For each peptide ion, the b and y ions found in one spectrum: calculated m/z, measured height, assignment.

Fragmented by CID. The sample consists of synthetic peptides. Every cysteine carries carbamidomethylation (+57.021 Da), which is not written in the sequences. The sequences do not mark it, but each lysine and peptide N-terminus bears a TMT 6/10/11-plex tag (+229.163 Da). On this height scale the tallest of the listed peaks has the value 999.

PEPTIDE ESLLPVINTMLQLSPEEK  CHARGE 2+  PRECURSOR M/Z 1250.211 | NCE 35
359.2128 30 b1
376.2757 150 y1
446.2448 230 b2
505.3183 60 y2
559.3289 509 b3
672.4130 999 b4
702.8839 20 y10++
731.4137 699 y4
759.9054 50 y11++
769.4657 100 b5
818.4457 669 y5
868.5341 330 b6
914.5080 20 y14++
931.5298 320 y6
981.6182 320 b7
1059.5884 180 y7
1071.1080 60 y17++
1095.6611 130 b8
1172.6724 170 y8
1196.7089 200 b9
1303.7129 60 y9
1327.7493 100 b10
1404.7606 220 y10
1440.8334 270 b11
1518.8035 320 y11
1568.8920 190 b12
1631.8876 70 y12
1681.9760 190 b13
1730.9559 50 y13
1769.0081 200 b14
1828.0088 320 y14
1866.0608 10 b15
1995.1034 70 b16

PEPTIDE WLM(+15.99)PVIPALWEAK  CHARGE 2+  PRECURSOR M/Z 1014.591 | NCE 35
376.2757 80 y1
416.2495 270 b1
447.3128 190 y2
473.7816 20 y6++
529.3336 410 b2
576.3555 90 y3
676.3690 390 b3
676.9106 80 y10++
762.4348 140 y4
872.4902 130 b5
875.5188 60 y5
946.5559 30 y6
985.5742 679 b6
1043.6086 999 y7
1153.6641 40 b8
1156.6927 180 y8
1255.7612 20 y9
1266.7482 40 b9
1352.8140 919 y10
1452.8275 20 b10
1499.8494 130 y11
1581.8701 60 b11
1612.9333 60 y12
1652.9072 40 b12

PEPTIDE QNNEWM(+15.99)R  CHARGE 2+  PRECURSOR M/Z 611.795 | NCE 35
175.1190 50 y1
322.1544 10 y2
358.2288 130 b1
376.1632 10 y5++
472.2717 100 b2
508.2337 440 y3
586.3146 120 b3
637.2762 30 y4
715.3572 999 b4
751.3192 30 y5
865.3621 130 y6
901.4365 330 b5
1048.4719 150 b6